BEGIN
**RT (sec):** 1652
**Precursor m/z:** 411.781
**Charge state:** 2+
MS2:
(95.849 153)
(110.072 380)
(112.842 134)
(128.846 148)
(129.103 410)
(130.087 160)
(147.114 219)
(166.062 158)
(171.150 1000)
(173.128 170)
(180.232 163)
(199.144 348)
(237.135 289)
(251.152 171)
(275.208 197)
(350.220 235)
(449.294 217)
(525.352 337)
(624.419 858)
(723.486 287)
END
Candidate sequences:
- VVVHLKK | 99%
Calculated monoisotopic mass: 821.5487 Da
Explained intensity: 81%
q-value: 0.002
Taxon: Mus musculus
Order not fixed by the main ion series: H4-L5
Peak identities: 110.07: imm. H, 129.10: y1-H2O, 130.09: y1-NH3, 147.11: y1, 171.15: a2, 199.14: b2, 237.14: internal VH, 251.15: internal HL, 275.21: y2, 350.22: internal VHL, 525.35: y4, 624.42: y5, 723.49: y6

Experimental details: The analysed material came from Mus musculus. Protease for the digest: trypsin. These are HCD spectra acquired on Orbitrap Exploris 480.